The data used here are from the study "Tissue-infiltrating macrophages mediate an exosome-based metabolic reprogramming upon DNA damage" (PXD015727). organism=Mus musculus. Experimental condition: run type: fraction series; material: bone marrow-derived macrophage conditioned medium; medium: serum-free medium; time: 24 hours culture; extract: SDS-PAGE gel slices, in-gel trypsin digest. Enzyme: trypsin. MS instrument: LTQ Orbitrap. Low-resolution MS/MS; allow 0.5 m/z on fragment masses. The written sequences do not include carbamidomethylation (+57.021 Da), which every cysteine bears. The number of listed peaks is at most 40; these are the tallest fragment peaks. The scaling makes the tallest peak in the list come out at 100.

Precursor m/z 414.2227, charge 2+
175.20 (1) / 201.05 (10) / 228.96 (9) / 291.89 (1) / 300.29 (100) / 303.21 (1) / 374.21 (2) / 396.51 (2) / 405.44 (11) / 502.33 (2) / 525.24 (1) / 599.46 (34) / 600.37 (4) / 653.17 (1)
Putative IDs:
1. QPVEAGAR (strong, 85%)
2. AEVPGAQR (very weak, 5%)
Different peptides fit this precursor.
Modified residues: none | Elemental formula: C34H58N12O12 | Monoisotopic mass: 826.4297 Da | Intensity explained: 9% | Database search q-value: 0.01 | Order not fixed by the main ion series: Q1-E4, G6-A7
Peaks accounted for, assuming the first: 175.20 (y1); 303.21 (y3); 374.21 (y4); 405.44 (p-H2O 2+); 525.24 (b5)